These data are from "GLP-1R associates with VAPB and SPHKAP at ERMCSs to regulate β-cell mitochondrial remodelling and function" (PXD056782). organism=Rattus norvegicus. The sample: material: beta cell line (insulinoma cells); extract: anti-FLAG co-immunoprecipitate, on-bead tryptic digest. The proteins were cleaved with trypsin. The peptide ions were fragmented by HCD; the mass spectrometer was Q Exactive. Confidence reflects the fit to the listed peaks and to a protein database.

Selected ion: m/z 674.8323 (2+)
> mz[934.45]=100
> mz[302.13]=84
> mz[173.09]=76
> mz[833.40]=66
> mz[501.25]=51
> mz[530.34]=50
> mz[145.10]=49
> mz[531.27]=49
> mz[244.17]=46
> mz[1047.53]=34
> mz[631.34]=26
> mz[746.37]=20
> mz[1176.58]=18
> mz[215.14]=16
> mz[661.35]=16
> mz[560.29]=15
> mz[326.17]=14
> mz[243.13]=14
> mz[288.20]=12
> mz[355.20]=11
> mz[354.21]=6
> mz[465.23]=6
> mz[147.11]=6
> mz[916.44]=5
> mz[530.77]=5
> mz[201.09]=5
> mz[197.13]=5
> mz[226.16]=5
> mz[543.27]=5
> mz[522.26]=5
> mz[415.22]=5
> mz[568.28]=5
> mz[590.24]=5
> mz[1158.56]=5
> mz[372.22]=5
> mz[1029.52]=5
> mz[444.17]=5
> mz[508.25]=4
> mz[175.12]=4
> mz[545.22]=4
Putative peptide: TAELTSDTSAQPK [0.99]
Modified residues: none; Theoretical neutral mass: 1347.6518 Da; Bond coverage: 9 of 12; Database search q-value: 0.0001; Residues whose order the peaks leave open: T1-A2, T8-A10
Fragment annotation:
m/z 145.10: a2
m/z 147.11: y1
m/z 173.09: b2
m/z 197.13: internal LT-H2O
m/z 201.09: internal AE
m/z 215.14: internal LT
m/z 226.16: y2-H2O
m/z 243.13: internal EL
m/z 244.17: y2
m/z 302.13: b3
m/z 354.21: y3-H2O
m/z 355.20: y3-NH3
m/z 372.22: y3
m/z 415.22: b4
m/z 631.34: y6
m/z 746.37: y7
m/z 833.40: y8
m/z 916.44: y9-H2O
m/z 934.45: y9
m/z 1029.52: y10-H2O
m/z 1047.53: y10
m/z 1158.56: y11-H2O
m/z 1176.58: y11